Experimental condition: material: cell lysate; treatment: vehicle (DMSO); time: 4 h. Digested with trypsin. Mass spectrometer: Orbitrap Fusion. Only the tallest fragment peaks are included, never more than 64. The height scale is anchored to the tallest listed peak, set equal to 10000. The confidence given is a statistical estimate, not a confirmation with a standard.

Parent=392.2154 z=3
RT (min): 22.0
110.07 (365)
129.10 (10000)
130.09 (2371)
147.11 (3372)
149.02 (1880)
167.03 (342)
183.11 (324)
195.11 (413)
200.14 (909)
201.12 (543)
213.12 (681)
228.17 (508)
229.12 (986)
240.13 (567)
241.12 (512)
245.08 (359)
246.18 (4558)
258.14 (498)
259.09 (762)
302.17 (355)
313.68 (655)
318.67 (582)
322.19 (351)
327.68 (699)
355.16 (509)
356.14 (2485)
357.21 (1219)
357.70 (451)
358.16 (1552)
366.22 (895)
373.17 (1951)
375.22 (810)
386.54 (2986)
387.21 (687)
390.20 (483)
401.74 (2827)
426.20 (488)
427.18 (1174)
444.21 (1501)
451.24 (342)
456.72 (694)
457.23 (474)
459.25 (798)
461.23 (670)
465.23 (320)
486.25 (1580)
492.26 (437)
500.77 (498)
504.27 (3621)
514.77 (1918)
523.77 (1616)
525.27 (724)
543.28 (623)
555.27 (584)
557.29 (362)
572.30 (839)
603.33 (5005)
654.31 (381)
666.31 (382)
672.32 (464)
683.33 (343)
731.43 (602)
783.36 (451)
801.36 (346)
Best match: KEDAKVEEVK (near certain)
Mods: none | Formula: C50H87N13O19 | Error: +0.2 ppm | Cleavages seen: 9 of 9 | Source protein: Translation initiation factor IF-2 (infB, C0D3R2) | Residues: 150-159 | Neutral mass: 1173.624 Da
Explained peaks: 147.11 is y1 | 246.18 is y2 | 375.22 is y3 | 504.27 is y4 | 603.33 is y5 | 302.17 is y5^2 | 731.43 is y6 | 366.22 is y6^2 | 401.74 is y7^2 | 459.25 is y8^2 | 523.77 is y9^2 | 258.14 is b2 | 373.17 is b3 | 444.21 is b4 | 572.30 is b5 | 465.23 is b8^2 | 514.77 is b9^2 | 129.10 is y1-H2O | 130.09 is y1-NH3 | 228.17 is y2-H2O | 357.21 is y3-H2O | 486.25 is y4-H2O | 357.70 is y6-NH3^2 | 240.13 is b2-H2O | 241.12 is b2-NH3 | 355.16 is b3-H2O | 356.14 is b3-NH3 | 426.20 is b4-H2O | 427.18 is b4-NH3 | 555.27 is b5-NH3 | 327.68 is b6-NH3^2 | 456.72 is b8-NH3^2 | 386.54 is prec-NH3^3 | 200.14 is AK internal | 201.12 is VE-CO internal | 229.12 is VE internal | 245.08 is ED internal | 259.09 is EE internal | 358.16 is VEE internal | 457.23 is VEEV internal